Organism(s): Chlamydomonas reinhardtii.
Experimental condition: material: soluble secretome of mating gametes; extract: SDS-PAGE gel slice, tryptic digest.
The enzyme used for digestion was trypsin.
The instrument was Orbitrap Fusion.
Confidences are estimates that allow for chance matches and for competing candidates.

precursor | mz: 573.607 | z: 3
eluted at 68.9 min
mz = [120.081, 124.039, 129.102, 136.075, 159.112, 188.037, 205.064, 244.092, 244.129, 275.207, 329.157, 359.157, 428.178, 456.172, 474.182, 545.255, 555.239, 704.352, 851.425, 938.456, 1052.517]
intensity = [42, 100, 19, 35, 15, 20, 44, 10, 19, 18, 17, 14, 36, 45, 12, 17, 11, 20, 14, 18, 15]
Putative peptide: GM(+15.99)LSVYNSFNEADKK - 90%
Molecular formula: C74H115N19O26S
Share of listed intensity explained: 39%
Bonds covered: 5 of 14
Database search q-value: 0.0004
Protein: Acetohydroxy-acid reductoisomerase (CHLRE_10g434750v5, A8IAT4)
Protein positions: 324-338
Protein's organism: Chlamydomonas reinhardtii
Matched peaks: 275.207 y2, 704.352 y6, 851.425 y7, 938.456 y8, 205.064 b2, 129.102 y1-H2O, 120.081 imm F, 136.075 imm Y